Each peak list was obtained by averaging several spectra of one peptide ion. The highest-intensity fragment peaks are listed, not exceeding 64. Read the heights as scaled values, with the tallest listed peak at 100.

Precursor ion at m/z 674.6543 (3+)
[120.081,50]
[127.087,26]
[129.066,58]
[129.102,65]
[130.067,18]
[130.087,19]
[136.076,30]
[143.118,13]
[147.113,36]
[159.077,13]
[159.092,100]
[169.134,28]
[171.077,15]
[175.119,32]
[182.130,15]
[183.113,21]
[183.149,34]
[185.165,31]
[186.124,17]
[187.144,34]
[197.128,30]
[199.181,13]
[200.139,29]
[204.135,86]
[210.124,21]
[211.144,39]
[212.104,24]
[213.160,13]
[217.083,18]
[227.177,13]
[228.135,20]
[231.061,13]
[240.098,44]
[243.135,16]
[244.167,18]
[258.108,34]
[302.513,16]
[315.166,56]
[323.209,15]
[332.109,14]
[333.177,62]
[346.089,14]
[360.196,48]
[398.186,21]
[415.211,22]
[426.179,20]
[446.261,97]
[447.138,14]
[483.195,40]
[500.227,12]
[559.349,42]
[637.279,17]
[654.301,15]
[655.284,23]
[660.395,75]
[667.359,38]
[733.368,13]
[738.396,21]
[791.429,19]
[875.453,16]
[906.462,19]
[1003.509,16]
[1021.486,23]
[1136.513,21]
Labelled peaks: y1 147.113, y2 204.135, y3 333.177, y4 446.261, y5 559.349, y6 660.395, y7 791.429, y8 906.462, y9 1021.486, y10 1136.513, b2 258.108, y1-H2O 129.102, y1-NH3 130.087, y2-H2O 186.124, y3-H2O 315.166, b2-H2O 240.098, b3-H2O 426.179, b4-H2O 483.195, b5-H2O 654.301, b5-NH3 655.284, internal II-CO 199.181, internal TD 217.083, internal II 227.177, internal DD 231.061, internal IE 243.135, internal TDD 332.109, internal DDD 346.089, internal WGK[Carbamyl] 415.211, internal TDDD 447.138, Imm-W 159.092
Candidate sequences:
#1 EQWGK[Carbamyl]LTDDDMTIIEGK (0.99)
Modifications: carbamylation on K5; Monoisotopic mass: 2020.9412 Da; Protein: UPF0337 protein YjbJ (yjbJ, P68206); Residues: 19-35; Protein's organism: Escherichia coli; Order not shown by the fragments: E1-Q2, W3-T7

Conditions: Biological source: Escherichia coli. Precursors were fragmented using HCD.